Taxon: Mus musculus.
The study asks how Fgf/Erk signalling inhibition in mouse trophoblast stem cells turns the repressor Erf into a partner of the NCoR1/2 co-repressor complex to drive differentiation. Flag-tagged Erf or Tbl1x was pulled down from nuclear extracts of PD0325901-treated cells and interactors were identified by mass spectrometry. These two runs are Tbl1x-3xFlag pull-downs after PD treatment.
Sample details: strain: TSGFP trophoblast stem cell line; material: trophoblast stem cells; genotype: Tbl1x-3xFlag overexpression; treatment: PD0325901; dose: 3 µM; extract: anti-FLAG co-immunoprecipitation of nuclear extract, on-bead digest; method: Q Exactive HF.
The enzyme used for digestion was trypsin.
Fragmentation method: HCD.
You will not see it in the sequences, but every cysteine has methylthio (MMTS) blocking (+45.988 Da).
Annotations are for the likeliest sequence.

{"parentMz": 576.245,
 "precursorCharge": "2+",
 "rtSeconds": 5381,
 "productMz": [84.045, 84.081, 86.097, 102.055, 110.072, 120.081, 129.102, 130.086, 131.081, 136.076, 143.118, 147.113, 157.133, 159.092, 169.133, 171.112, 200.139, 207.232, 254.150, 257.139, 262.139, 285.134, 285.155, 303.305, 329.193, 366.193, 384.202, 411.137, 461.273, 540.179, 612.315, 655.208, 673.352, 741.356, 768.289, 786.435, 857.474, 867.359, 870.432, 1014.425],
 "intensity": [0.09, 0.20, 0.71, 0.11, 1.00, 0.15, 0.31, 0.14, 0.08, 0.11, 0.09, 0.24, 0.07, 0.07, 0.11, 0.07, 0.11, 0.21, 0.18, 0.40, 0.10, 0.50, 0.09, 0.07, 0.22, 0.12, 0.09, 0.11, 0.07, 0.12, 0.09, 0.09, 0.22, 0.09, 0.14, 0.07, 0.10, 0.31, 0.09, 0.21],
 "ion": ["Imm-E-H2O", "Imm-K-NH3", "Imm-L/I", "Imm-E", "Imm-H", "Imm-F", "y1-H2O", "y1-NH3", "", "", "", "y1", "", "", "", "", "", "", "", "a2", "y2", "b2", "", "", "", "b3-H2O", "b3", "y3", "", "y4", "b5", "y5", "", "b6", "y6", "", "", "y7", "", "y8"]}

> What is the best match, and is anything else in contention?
{"HFVLDECDK": "very high, 99%"}
Apparently also in the isolation window: GTLAAVNIQALPDKGEK (3+, m/z 575.66): y4 461.273, y6 673.352, y7 786.435, y8 857.474